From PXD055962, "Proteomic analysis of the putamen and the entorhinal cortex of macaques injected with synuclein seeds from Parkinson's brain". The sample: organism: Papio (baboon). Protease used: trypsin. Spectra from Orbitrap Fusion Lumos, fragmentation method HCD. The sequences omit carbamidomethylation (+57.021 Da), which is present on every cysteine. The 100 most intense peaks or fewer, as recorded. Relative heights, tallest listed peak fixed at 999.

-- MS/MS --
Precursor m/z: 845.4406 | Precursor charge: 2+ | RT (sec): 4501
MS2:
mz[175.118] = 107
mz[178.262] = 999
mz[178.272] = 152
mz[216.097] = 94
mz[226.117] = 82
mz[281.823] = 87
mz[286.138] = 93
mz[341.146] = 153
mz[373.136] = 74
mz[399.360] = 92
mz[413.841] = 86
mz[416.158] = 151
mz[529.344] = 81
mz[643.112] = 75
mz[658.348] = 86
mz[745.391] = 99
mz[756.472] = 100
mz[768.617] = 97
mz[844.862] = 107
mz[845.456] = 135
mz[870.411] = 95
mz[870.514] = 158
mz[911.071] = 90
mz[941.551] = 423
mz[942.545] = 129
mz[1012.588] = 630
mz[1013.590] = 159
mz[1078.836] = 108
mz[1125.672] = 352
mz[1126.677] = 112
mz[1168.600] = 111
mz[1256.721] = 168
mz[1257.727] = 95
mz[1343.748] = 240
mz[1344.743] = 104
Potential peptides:
1. NTMSMLAANNLLAGLR, secure
Calculated monoisotopic mass: 1688.8702 Da
Explained intensity: 50%
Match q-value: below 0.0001
Protein: Glyoxylate reductase/hydroxypyruvate reductase (GRHPR, A0A8I5NG42)
Labelled peaks: 1012.588 y10 | 941.551 y9 | 1125.672 y11 | 1343.748 y13 | 1256.721 y12 | 1013.590 y10 13C | 870.514 y8 | 416.158 b4-H2O | 1126.677 y11 13C | 175.118 y1 | 1344.743 y13 13C | 756.472 y7 | 1257.727 y12 13C | 216.097 b2 | 529.344 y5